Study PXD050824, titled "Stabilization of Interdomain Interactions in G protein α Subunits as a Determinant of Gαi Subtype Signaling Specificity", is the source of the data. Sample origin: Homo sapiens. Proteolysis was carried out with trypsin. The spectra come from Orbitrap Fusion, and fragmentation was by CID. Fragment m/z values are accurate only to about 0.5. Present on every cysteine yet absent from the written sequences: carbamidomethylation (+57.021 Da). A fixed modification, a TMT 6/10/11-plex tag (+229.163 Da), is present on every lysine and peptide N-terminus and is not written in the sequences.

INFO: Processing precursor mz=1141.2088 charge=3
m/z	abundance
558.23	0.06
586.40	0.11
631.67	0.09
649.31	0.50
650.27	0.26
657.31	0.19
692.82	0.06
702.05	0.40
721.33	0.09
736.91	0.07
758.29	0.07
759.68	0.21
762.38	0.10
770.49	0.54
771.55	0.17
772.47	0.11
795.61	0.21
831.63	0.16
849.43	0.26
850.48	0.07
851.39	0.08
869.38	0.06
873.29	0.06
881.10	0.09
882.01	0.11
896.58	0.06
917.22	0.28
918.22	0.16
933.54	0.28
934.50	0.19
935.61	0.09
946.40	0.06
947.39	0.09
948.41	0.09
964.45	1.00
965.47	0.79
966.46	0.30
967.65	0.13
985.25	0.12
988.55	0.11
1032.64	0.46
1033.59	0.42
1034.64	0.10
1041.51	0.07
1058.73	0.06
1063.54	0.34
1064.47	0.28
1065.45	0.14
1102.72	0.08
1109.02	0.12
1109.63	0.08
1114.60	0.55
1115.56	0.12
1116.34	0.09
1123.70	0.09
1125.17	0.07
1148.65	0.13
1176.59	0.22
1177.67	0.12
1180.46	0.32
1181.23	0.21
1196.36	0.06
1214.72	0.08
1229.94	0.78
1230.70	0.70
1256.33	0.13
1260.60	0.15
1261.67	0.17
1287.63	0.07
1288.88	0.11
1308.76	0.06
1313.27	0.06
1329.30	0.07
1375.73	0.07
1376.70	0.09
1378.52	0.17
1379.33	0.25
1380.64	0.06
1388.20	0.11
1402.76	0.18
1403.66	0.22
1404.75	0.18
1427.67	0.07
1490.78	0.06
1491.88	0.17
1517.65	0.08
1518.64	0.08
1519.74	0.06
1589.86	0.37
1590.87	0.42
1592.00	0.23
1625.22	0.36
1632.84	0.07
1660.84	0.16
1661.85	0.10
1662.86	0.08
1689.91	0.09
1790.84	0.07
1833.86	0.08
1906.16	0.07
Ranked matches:
* EQVALYVDLDDVAEDDPELVDSICENAR 99%
Elemental formula: C142[13C]4H230N35[15N]O56S
Error: -1.1 ppm
Bond coverage: 19 of 27
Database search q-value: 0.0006
Organism: Homo sapiens
Precursor neutral mass: 3420.605 Da
Fragment assignments:
649.31  y5+
762.38  y6+
849.43  y7+
964.45  y8+
1063.54  y9+
1176.59  y10+
1402.76  y12+
702.05  y12++
1517.65  y13+
1632.84  y14+
917.22  y16++
586.40  b3+
657.31  b4+
770.49  b5+
933.54  b6+
1032.64  b7+
1260.60  b9+
1375.73  b10+
1490.78  b11+
1589.86  b12+
795.61  b12++
1660.84  b13+
1123.70  b18++
1180.46  b19++
1229.94  b20++
946.40  y8-H2O+
947.39  y8-NH3+
1114.60  b18-H2O++
650.27  y5+ M+1
771.55  b5+ M+1
850.48  y7+ M+1
934.50  b6+ M+1
965.47  y8+ M+1
1064.47  y9+ M+1
1177.67  y10+ M+1
1518.64  y13+ M+1
1590.87  b12+ M+1
1661.85  b13+ M+1